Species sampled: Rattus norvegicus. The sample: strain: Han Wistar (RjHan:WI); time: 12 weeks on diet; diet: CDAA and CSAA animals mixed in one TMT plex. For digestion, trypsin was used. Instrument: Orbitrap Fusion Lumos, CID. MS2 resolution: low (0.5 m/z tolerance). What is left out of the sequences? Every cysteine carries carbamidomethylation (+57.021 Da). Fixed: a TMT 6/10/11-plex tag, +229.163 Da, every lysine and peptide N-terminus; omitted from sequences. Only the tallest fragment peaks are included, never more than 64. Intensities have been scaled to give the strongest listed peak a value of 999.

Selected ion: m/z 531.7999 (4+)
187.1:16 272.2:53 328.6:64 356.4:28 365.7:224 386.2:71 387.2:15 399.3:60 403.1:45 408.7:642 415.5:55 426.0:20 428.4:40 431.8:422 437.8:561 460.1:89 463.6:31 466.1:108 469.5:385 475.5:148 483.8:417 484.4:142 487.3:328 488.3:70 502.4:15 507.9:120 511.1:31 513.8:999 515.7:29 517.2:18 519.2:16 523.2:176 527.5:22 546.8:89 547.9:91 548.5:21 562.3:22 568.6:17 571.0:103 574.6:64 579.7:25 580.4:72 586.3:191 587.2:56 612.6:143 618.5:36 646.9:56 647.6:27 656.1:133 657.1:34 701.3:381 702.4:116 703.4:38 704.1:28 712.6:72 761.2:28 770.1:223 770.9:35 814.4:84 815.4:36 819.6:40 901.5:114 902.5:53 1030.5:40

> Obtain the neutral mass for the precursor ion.
In daltons, 2123.170, from (m/z − 1.00728) × 4.

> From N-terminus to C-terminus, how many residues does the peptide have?
Residues: 14.

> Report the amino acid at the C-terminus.
R (arginine).

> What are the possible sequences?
{"IKEHQESLDVTNPR": 0.99}

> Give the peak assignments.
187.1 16 ?
272.2 53 y2
328.6 64 ?
356.4 28 ?
365.7 224 ?
386.2 71 y3
387.2 15 y3 isotope
399.3 60 ?
403.1 45 ?
408.7 642 ?
415.5 55 ?
426.0 20 ?
428.4 40 ?
431.8 422 ?
437.8 561 b7+++
460.1 89 ?
463.6 31 ?
466.1 108 ?
469.5 385 ?
475.5 148 ?
483.8 417 b4++
484.4 142 ?
487.3 328 y4
488.3 70 y4 isotope
502.4 15 ?
507.9 120 ?
511.1 31 ?
513.8 999 b9+++
515.7 29 y9++
517.2 18 ?
519.2 16 ?
523.2 176 ?
527.5 22 ?
546.8 89 b10+++
547.9 91 b5++
548.5 21 ?
562.3 22 ?
568.6 17 ?
571.0 103 y10-H2O++
574.6 64 ?
579.7 25 y10++
580.4 72 ?
586.3 191 y5
587.2 56 y5 isotope
612.6 143 b6++
618.5 36 ?
646.9 56 b7-H2O++
647.6 27 ?
656.1 133 b7++
657.1 34 ?
701.3 381 y6
702.4 116 y6 isotope
703.4 38 ?
704.1 28 ?
712.6 72 ?
761.2 28 ?
770.1 223 b9++
770.9 35 ?
814.4 84 y7
815.4 36 y7 isotope
819.6 40 b10++
901.5 114 y8
902.5 53 y8 isotope
1030.5 40 y9

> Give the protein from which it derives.
Cytochrome P450 2C6 (Cyp2c6, P05178), residues 248 to 261; the same sequence is also encoded elsewhere (other genes: 3).

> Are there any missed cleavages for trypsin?
Yes, 1: after K2.

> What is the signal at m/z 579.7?
The peak at m/z 579.7 is y10++: the last 10 residues (QESLDVTNPR), charge 2+.

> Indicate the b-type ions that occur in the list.
b4, b5, b6, b7, b9 and b10.